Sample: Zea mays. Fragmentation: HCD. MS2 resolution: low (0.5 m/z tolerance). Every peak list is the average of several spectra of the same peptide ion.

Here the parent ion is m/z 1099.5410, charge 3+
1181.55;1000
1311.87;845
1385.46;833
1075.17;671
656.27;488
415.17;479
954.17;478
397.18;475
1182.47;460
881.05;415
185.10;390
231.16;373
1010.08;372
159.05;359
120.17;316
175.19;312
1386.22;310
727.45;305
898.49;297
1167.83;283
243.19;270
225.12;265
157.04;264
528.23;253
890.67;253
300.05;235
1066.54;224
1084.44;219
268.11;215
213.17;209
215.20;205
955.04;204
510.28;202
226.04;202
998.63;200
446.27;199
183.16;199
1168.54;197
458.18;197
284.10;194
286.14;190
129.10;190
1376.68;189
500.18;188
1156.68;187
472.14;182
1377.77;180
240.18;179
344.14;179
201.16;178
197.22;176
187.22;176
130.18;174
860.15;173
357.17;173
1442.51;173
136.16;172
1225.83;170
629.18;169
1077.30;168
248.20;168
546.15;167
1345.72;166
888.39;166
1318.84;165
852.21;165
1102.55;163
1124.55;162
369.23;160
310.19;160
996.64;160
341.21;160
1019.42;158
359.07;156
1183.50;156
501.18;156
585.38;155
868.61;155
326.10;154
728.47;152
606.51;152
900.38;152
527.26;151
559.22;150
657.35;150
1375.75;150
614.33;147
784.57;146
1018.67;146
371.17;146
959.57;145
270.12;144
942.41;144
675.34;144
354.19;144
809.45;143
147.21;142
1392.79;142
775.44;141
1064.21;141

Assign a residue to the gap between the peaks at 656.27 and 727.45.
They sit 71.18 apart, and that matches alanine (A) (residue mass 71.04).

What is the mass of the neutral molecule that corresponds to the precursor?
3295.601 Da, i.e. (m/z − 1.00728) × 3.

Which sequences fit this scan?
ALTEIFGDDSVLQFGGGTLGHPWGNAPGAAANR
Chance of being right: 99%
Other candidates: n/a

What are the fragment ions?
175.19: y1, 559.22: y6, 656.27: y7, 727.45: y8, 898.49: y10, 1084.44: y11, 1181.55: y12, 1375.75: y14, 881.05: y19^2, 954.17: y20^2, 1018.67: y21^2, 1075.17: y22^2, 1124.55: y23^2, 1168.54: y24^2, 1225.83: y25^2, 1311.87: y27^2, 1385.46: y28^2, 185.10: b2, 286.14: b3, 415.17: b4, 528.23: b5, 675.34: b6, 268.11: b3-H2O, 397.18: b4-H2O, 510.28: b5-H2O, 157.04: y1-H2O or a2, 120.17: F immonium, 159.05: W immonium, 728.47: y8 M+1, 1182.47: y12 M+1

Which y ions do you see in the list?
y1, y6, y7, y8, y10, y11, y12, y14, y19, y20, y21, y22, y23, y24, y25, y27 and y28.

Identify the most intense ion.
The signal at m/z 1181.55 corresponds to y12, namely the last 12 residues (PWGNAPGAAANR), charge 1+.

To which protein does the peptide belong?
Ribulose bisphosphate carboxylase large chain (rbcL, P00874), residues 389 to 421.

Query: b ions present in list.
b2, b3, b4, b5 and b6.